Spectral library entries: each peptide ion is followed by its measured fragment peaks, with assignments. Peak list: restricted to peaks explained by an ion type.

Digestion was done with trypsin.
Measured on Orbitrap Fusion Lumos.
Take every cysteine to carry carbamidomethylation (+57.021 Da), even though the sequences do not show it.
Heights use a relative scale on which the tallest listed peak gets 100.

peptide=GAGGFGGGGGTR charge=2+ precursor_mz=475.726
<peaks>
101.071 <10> [a2]
115.050 <1> [GG internal]
120.081 <25> [immonium F]
129.066 <9> [b2]
158.092 <1> [a3]
172.072 <2> [GGG internal]
175.119 <4> [y1]
177.102 <7> [GF-CO internal]
186.087 <5> [b3]
205.097 <4> [GF internal]
215.114 <5> [a4]
243.109 <7> [b4]
259.138 <2> [y2-NH3]
262.118 <3> [GGF internal]
316.159 <2> [y3-NH3]
319.140 <4> [GGFG internal]
333.189 <1> [y3]
372.166 <1> [b5-H2O]
429.186 <1> [b6-H2O]
430.203 <1> [y5-NH3]
447.231 <9> [y5]
487.225 <1> [y6-NH3]
504.252 <28> [y6]
543.263 <1> [y7-H2O]
544.247 <3> [y7-NH3]
561.273 <100> [y7]
708.342 <26> [y8]
747.354 <3> [y9-H2O]
765.363 <11> [y9]
804.373 <5> [y10-H2O]
822.385 <21> [y10]
</peaks>
Match confidence: secure, 99%

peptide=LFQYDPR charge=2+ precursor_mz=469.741
<peaks>
101.071 <5> [immonium Q]
120.081 <21> [immonium F]
175.119 <7> [y1]
233.164 <21> [a2]
254.161 <2> [y2-H2O]
255.144 <4> [y2-NH3]
261.159 <5> [b2]
272.171 <100> [y2]
276.133 <5> [FQ internal]
389.217 <1> [b3]
407.156 <2> [QYD internal]
550.261 <4> [y4]
660.308 <2> [y5-H2O]
661.295 <3> [y5-NH3]
678.319 <16> [y5]
825.387 <8> [y6]
</peaks>
Match confidence: secure, 99%

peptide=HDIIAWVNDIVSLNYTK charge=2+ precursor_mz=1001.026
<peaks>
110.071 <44> [immonium H]
129.101 <5> [y1-H2O]
136.075 <6> [immonium Y]
147.112 <8> [y1]
235.081 <5> [b2-H2O]
248.160 <10> [y2]
253.093 <100> [b2]
315.166 <6> [SLN internal]
338.181 <6> [a3]
343.161 <10> [NDI internal]
348.166 <36> [b3-H2O]
366.176 <61> [b3]
411.223 <9> [y3]
442.230 <5> [VNDI internal]
451.266 <10> [a4]
479.260 <25> [b4]
522.304 <8> [a5]
525.265 <19> [y4]
550.298 <32> [b5]
638.348 <12> [y5]
708.381 <9> [a6]
725.382 <24> [y6]
736.382 <20> [b6]
824.461 <11> [y7]
835.441 <8> [b7]
937.538 <6> [y8]
1064.514 <13> [b9]
1166.601 <14> [y10]
1177.600 <8> [b10]
1265.676 <11> [y11]
1451.743 <10> [y12]
1522.774 <12> [y13]
</peaks>
Match confidence: secure, 99%

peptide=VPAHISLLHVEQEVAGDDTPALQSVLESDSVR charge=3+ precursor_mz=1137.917
<peaks>
110.071 <21> [immonium H]
141.102 <6> [PA-CO internal]
169.097 <17> [PA internal]
169.133 <8> [a2]
175.119 <11> [y1]
197.128 <9> [b2]
258.107 <6> [EQ internal]
282.181 <7> [PAL internal]
306.156 <11> [PAH internal]
357.176 <7> [VEQ internal]
361.219 <36> [y3]
377.229 <8> [a4]
405.224 <14> [b4]
410.240 <13> [PALQ internal]
419.240 <8> [PAHI internal]
451.266 <5> [HISL internal]
486.219 <7> [VEQE internal]
490.315 <11> [a5]
518.306 <12> [b5]
534.320 <6> [b10++]
563.276 <28> [y5]
692.317 <24> [y6]
805.401 <36> [y7]
812.452 <8> [b15++]
831.504 <30> [b8]
904.472 <26> [y8]
968.567 <49> [b9]
991.504 <75> [y9]
997.987 <5> [b19-NH3++]
1067.633 <24> [b10]
1102.540 <14> [y10-NH3]
1119.559 <38> [y10]
1196.672 <26> [b11]
1232.644 <26> [y11]
1324.733 <41> [b12]
1400.736 <100> [y13]
1425.783 <17> [a13]
1453.778 <88> [b13]
1501.776 <11> [y14]
1524.840 <15> [a14]
1552.852 <35> [b14]
1616.793 <10> [y15]
1788.860 <10> [y17]
1910.937 <17> [b18]
2012.004 <15> [b19]
</peaks>
Match confidence: secure, 99%